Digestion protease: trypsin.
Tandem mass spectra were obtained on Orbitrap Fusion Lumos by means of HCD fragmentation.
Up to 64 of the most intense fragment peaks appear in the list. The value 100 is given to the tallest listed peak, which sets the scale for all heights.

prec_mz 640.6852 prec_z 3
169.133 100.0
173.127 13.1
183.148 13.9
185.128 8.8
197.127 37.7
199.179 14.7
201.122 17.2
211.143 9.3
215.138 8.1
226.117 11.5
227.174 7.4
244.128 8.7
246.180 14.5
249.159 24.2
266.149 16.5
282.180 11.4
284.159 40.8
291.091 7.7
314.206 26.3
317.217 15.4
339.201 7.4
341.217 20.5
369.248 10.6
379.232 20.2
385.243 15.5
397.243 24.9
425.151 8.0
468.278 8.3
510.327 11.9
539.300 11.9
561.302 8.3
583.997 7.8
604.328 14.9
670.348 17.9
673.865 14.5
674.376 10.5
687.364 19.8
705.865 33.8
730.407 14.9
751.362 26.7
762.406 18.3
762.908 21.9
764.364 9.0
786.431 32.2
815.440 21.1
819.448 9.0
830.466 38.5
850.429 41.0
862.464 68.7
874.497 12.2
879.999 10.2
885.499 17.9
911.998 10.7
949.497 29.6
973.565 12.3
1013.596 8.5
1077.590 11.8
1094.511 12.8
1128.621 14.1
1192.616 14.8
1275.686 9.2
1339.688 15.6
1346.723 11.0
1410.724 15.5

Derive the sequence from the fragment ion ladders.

With m/z 640.6852 and charge 3+, the precursor has a neutral mass of 1919.034 Da.

y series, reading in from the C-terminus, initial value water plus a proton (19.018):
y2 246.180: +227.162 = perhaps K + V (order unknown)
y3 317.217: +71.037 = A
y(n) 604.328: +287.111 = perhaps T + W (order unknown)
y(n) 751.362: +147.034 = M(+15.99)
y(n) 850.429: +99.067 = V
y(n) 949.497: +99.068 = V
y(n) 1077.590: +128.093 = K
y(n) 1192.616: +115.026 = D
y(n) 1339.688: +147.072 = F
y(n) 1410.724: +71.036 = A
Gap between the last y ion and the whole peptide (MH+): 509.32 = an open gap

Reading from the N-terminal end, the b series starts at a proton (1.007):
b2 197.127: +196.120 = perhaps P + V (order unknown)
b3 284.159: +87.032 = S
b4 397.243: +113.084 = L/I
b5 510.327: +113.084 = L/I

Sequence with mass gaps: [196.120]SLLAFDKVVM[+15.9949][287.111]A[227.162]. L stands for leucine or isoleucine, which have the same mass.

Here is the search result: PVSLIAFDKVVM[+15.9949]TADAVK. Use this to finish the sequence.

196.120: PV, 196.121 by calculation
287.111: TAD, 287.112 by calculation
227.162: VK, 227.163 by calculation
Its calculated mass is 1919.044 Da, and the precursor gives 1919.034.

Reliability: 99%
Peak annotations: 169.133 is a2; 173.127 is int(SL-CO); 185.128 is int(IA); 197.127 is b2; 199.179 is int(LI-CO); 201.122 is int(SL); 227.174 is int(LI); 244.128 is int(DK); 246.180 is y2; 266.149 is b3-H2O; 284.159 is b3; 314.206 is int(SLI); 317.217 is y3; 369.248 is a4; 379.232 is b4-H2O; 385.243 is int(SLIA); 397.243 is b4; 510.327 is b5; 539.300 is y10 2+; 604.328 is y6; 670.348 is y12 2+; 673.865 is y13-CH4SO 2+; 687.364 is y7-CH4SO; 705.865 is y13 2+; 730.407 is y14-CH4SO 2+; 751.362 is y7; 762.406 is y14 2+; 762.908 is y14 2+ isotope; 786.431 is y8-CH4SO; 830.466 is y16-CH4SO 2+; 850.429 is y8; 862.464 is y16 2+; 879.999 is y17-CH4SO 2+; 885.499 is y9-CH4SO; 911.998 is y17 2+; 949.497 is y9; 1013.596 is y10-CH4SO; 1077.590 is y10; 1128.621 is y11-CH4SO; 1192.616 is y11; 1275.686 is y12-CH4SO; 1339.688 is y12; 1346.723 is y13-CH4SO; 1410.724 is y13